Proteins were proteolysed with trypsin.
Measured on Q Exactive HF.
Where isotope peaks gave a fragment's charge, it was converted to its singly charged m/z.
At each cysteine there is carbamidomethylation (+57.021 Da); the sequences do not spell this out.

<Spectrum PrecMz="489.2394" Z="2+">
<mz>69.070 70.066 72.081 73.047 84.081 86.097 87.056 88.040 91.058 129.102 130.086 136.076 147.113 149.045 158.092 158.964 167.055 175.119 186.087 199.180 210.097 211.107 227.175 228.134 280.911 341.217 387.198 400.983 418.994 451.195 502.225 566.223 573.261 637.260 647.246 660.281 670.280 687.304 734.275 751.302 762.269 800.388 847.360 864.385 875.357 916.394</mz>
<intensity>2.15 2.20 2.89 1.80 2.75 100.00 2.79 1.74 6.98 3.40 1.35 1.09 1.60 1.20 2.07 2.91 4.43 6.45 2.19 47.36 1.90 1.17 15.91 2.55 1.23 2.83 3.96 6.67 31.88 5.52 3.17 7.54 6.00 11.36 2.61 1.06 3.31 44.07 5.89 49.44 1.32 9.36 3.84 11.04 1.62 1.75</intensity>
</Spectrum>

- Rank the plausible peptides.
  ILNADM(ox)ER
Match probability: 0.99

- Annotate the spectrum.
  immonium L/I = 86.097, y6 = 751.302, a2 = 199.180, y6-CH4SO = 687.304, b2 = 227.175, y5 = 637.260, y7 = 864.385, y7-CH4SO = 800.388, y4 = 566.223, y1 = 175.119, y5-CH4SO = 573.261, y6-NH3 = 734.275, y3 = 451.195, y3-CH4SO = 387.198, y7-NH3 = 847.360, y4-CH4SO = 502.225, b3 = 341.217, immonium N = 87.056, internal LN = 228.134, internal NA = 186.087, y1-NH3 = 158.092, immonium D = 88.040

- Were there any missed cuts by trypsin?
  Zero.

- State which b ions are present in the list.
  b2 and b3.

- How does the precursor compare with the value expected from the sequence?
  The expected m/z is 489.2397, making the error -0.5 ppm.